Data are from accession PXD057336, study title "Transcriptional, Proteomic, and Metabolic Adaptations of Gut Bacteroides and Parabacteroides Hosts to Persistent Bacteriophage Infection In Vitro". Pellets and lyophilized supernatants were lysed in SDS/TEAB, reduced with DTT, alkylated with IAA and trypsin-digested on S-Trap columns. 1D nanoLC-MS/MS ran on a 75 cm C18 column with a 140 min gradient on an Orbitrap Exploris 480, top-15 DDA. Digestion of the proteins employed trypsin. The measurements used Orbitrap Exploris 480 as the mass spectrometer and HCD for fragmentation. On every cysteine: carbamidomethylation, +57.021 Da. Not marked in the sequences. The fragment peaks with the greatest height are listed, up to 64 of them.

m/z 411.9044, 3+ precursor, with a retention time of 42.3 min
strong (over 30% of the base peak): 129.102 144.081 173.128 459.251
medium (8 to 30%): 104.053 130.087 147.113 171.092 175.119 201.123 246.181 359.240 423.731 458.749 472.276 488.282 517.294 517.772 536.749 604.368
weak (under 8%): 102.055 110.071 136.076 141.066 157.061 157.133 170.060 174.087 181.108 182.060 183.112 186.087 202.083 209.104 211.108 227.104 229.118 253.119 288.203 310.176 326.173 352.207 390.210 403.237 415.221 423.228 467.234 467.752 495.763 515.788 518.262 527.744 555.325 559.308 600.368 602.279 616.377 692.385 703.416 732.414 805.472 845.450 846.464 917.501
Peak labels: 102.055 [imm. E] | 110.071 [imm. H] | 129.102 [y1-H2O] | 130.087 [y1-NH3] | 147.113 [y1] | 173.128 [a2] | 183.112 [b2-H2O] | 201.123 [b2] | 403.237 [y7++] | 458.749 [y8-H2O++] | 459.251 [y8-NH3++] | 467.752 [y8++] | 517.294 [y9++] | 555.325 [y5] | 692.385 [y6] | 805.472 [y7]
What it could be:
1) SLVELHHGTIK (confidence 0.99)
Formula: C55H92N16O16
Calculated monoisotopic mass: 1232.6877 Da
Precursor mass error: +3.0 ppm
Intensity explained: 38%
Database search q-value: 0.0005
Measured neutral mass: 1232.691 Da